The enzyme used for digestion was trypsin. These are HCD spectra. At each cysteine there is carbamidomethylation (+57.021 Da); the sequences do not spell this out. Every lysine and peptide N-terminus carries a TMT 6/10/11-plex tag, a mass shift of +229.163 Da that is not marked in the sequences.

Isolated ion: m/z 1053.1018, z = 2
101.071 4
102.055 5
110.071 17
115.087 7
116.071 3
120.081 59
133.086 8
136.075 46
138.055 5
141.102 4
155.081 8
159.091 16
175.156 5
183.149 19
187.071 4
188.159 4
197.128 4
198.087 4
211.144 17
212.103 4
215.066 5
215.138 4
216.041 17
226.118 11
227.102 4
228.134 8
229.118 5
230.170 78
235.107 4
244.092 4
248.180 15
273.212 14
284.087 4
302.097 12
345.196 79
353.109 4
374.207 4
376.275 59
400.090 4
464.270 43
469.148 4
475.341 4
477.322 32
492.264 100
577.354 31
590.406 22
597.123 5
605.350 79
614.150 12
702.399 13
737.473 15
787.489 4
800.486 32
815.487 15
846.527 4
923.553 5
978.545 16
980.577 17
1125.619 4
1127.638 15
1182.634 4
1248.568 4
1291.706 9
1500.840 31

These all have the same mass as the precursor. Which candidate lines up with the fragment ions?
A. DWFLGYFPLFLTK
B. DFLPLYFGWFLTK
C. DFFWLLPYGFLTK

B
How many b and y ions match? 5 for A, 16 for B and 6 for C.

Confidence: 0.99
Matched peaks: y1 376.275, y2 477.322, y3 590.406, y4 737.473, y5 923.553, y6 980.577, y7 1127.638, y10 1500.840, b1 345.196, b2 492.264, b3 605.350, b4 702.399, b5 815.487, b6 978.545, b7 1125.619, b8 1182.634, a2 464.270, a3 577.354, a5 787.489, internal LP-28 183.149, internal LT-18 197.128, internal LP 211.144, internal LT 215.138, internal PLY 374.207, imm(F) 120.081, imm(Y) 136.075, imm(W) 159.091, whole tag 230.170